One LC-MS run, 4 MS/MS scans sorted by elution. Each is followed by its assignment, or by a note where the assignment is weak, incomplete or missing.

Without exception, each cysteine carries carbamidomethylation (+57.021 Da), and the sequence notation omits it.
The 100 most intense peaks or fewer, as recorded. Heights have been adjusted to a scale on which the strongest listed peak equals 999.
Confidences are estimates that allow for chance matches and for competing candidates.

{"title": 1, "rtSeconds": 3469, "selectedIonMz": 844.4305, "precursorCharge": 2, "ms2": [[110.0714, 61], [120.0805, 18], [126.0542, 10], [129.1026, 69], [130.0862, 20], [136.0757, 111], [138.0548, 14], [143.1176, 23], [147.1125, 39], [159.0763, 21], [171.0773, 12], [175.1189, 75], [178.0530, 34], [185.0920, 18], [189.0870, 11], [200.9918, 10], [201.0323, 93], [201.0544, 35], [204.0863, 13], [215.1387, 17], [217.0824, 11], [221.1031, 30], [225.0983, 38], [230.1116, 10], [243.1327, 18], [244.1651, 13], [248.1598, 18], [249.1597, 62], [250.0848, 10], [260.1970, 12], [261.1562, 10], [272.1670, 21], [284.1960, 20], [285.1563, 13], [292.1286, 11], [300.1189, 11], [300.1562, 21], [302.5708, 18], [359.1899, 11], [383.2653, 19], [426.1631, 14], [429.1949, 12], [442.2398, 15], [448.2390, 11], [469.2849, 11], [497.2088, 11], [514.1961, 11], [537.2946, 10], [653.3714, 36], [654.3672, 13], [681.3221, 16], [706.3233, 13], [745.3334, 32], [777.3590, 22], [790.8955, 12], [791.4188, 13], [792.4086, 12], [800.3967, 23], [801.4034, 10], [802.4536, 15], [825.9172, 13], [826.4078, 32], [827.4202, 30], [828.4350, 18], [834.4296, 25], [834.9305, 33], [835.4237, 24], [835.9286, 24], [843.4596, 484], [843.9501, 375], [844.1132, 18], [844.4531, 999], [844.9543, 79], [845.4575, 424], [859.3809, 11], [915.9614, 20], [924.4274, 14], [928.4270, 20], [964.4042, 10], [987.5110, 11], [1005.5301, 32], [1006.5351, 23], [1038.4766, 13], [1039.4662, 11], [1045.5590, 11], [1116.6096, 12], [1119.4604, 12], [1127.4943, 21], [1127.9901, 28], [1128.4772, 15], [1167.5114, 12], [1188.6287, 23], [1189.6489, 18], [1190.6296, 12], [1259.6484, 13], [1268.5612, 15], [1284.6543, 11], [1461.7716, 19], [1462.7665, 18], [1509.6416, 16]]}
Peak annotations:
110.0714: H immonium
175.1189: y1
225.0983: b2
497.2088: b5
681.3221: b7
834.4296: precursor-H2O(2+)
834.9305: precursor-NH3(2+)
987.5110: y9-H2O
1005.5301: y9
1006.5351: y9 isotope
1189.6489: y11
1461.7716: y14
1462.7665: y14 isotope
Peptide: HSSNAAISQISSTLNR via the M+2 peak [50%]

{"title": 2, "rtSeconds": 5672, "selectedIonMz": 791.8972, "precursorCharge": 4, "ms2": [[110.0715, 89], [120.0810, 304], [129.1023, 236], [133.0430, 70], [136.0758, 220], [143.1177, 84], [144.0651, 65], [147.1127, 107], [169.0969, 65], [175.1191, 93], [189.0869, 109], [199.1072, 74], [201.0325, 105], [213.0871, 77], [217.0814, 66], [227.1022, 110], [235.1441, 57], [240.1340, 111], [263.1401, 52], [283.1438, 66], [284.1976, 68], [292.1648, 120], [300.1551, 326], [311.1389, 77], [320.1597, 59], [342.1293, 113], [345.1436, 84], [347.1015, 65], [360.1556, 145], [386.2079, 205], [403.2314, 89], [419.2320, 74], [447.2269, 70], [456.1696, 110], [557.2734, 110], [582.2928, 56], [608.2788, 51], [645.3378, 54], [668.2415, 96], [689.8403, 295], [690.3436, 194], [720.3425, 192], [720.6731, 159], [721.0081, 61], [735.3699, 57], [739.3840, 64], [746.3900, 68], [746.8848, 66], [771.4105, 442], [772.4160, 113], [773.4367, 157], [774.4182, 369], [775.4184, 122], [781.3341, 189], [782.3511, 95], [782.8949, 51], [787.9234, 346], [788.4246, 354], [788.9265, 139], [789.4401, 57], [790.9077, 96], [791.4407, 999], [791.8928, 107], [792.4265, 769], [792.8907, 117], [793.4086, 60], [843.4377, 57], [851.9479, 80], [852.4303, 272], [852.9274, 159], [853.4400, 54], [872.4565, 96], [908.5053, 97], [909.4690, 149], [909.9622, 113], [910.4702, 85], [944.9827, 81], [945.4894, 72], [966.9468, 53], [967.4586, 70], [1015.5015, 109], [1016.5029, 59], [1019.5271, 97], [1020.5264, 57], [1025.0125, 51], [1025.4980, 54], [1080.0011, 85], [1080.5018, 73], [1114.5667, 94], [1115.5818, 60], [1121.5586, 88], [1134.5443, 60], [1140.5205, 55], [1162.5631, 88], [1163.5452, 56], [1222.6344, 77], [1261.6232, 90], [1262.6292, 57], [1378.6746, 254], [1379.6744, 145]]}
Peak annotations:
110.0715: H immonium
120.0810: F immonium
129.1023: y1-H2O
133.0430: C(cam) immonium
147.1127: y1
240.1340: int(APA)
300.1551: int(TPT)
320.1597: y6(2+)
347.1015: int(CAD)
739.3840: y14(2+)
787.9234: y15(2+)
788.4246: y15(2+) isotope
788.9265: y15(2+) 2nd isotope
843.4377: y17-NH3(2+)
851.9479: y17(2+)
908.5053: y8
909.4690: y18(2+)
944.9827: y19(2+)
945.4894: y19(2+) isotope
1015.5015: b10
1016.5029: b10 isotope
1025.0125: y20(2+)
1114.5667: b11
1222.6344: y11
Peptide: GFGFGHTPTLVCADGAPAAIQADIRPNSGHK via the M+2 peak [90%]
Taxon: Tenebrio molitor
Order not fixed by the main ion series: G1-L10, G15-A16, A18-I20, Q21-D23, I24-R25, P26-H30

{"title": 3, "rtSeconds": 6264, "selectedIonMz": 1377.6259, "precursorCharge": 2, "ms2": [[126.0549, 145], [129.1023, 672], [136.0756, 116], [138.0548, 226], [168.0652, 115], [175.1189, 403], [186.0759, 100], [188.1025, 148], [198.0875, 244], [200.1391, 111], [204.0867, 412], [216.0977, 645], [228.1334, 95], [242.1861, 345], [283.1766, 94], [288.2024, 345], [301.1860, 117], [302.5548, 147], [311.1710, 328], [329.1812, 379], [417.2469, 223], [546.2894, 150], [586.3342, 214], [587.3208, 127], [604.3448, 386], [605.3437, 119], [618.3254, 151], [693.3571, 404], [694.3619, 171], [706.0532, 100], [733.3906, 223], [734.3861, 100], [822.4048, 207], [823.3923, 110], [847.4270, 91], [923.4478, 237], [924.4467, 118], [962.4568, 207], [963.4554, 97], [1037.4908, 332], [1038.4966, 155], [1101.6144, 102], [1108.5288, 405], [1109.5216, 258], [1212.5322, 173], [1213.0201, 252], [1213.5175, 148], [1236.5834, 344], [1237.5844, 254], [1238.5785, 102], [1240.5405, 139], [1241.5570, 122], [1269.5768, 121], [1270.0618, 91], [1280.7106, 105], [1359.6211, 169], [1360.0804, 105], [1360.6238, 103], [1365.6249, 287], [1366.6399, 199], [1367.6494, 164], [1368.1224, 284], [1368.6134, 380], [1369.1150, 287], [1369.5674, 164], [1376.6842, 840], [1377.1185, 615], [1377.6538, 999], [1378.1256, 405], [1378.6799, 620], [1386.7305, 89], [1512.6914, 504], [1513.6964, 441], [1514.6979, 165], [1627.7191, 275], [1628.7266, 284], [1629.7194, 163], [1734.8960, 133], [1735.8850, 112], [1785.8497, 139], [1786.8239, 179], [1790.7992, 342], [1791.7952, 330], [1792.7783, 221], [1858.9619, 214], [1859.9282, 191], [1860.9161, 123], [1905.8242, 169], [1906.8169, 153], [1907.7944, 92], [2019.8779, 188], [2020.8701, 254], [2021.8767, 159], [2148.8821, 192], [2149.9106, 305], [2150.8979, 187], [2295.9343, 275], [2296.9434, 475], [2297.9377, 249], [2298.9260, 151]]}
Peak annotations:
136.0756: Y immonium
175.1189: y1
188.1025: a2
198.0875: b2-H2O
216.0977: b2
242.1861: int(LK)
288.2024: y2
301.1860: a3
311.1710: b3-H2O
329.1812: b3
417.2469: y3
546.2894: y4
586.3342: b5-H2O
587.3208: b5-NH3
604.3448: b5
605.3437: b5 isotope
693.3571: y5
694.3619: y5 isotope
733.3906: b6
822.4048: y6
847.4270: b7
923.4478: y7
924.4467: y7 isotope
962.4568: b8
963.4554: b8 isotope
1037.4908: y8
1038.4966: y8 isotope
1108.5288: y9
1212.5322: y19(2+)
1236.5834: y10
1237.5844: y10 isotope
1238.5785: y10 2nd isotope
1240.5405: b10
1365.6249: y11
1366.6399: y11 isotope
1367.6494: y11 2nd isotope
1368.1224: precursor-NH3(2+)
1368.6134: precursor-NH3(2+) isotope
1369.1150: precursor-NH3(2+) 2nd isotope
1512.6914: y12
1513.6964: y12 isotope
1514.6979: y12 2nd isotope
1627.7191: y13
1628.7266: y13 isotope
1629.7194: y13 2nd isotope
1790.7992: y14
1791.7952: y14 isotope
1905.8242: y15
1906.8169: y15 isotope
2019.8779: y16
2020.8701: y16 isotope
2021.8767: y16 2nd isotope
2148.8821: y17
Peptide: NTLKFENDYDFEQANTEFEELR via the M+2 peak [99%]
Taxon: Tenebrio molitor
Order not fixed by the main ion series: N1-T2, K4-F5

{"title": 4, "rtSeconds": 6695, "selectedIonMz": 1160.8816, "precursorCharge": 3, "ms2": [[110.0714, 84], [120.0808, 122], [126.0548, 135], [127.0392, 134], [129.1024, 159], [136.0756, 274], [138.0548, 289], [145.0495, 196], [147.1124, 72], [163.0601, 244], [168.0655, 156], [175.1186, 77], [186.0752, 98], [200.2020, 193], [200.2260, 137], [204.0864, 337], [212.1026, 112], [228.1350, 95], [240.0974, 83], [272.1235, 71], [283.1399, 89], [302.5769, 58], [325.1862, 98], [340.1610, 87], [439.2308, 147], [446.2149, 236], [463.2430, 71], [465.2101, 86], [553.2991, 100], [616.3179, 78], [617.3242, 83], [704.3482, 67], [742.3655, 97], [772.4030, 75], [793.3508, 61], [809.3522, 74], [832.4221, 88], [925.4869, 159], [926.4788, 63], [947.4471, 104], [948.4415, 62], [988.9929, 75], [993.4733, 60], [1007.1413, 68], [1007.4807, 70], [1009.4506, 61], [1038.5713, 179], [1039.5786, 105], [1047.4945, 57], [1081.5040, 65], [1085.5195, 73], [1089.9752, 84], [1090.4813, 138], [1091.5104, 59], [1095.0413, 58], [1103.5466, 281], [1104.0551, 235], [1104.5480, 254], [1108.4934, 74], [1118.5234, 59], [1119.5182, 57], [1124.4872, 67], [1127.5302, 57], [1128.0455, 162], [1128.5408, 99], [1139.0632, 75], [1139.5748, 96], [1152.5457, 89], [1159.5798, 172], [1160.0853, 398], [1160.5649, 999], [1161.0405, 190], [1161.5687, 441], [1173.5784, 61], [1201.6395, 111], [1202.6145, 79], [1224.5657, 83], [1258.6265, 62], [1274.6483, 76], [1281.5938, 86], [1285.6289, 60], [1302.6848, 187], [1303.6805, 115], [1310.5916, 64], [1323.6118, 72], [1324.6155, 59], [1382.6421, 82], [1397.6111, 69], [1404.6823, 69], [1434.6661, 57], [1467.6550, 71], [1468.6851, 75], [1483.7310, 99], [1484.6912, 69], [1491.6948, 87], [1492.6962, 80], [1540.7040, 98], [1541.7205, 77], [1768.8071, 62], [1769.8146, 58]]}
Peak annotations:
120.0808: F immonium
129.1024: y1-H2O
136.0756: Y immonium
147.1124: y1
272.1235: b3
465.2101: y10-H2O(2+)
617.3242: y6
704.3482: y7
832.4221: y9
947.4471: y10
1085.5195: y12-H2O
1103.5466: y12
1104.5480: y12 isotope
1285.6289: y28-NH3(2+)
1323.6118: y14
1324.6155: y14 isotope
1467.6550: y16
1468.6851: b16-H2O
Peptide: AAEVSDN[Deamidated]GFGVGGPNLQGLNLGSGYGVDGASAEAQAK via the M+2 peak [60%]; AAEVSDNGFGVGGPNLQGLN[Deamidated]LGSGYGVDGASAEAQAK via the M+2 peak [15%]; AAEVSDNGFGVGGPN[Deamidated]LQGLNLGSGYGVDGASAEAQAK via the M+2 peak [10%]
Taxon: Tenebrio molitor

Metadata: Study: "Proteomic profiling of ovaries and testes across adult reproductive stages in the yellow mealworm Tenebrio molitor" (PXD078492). Organism(s): Tenebrio molitor. The protease used was trypsin. How were the spectra acquired? On Q Exactive HF, using HCD.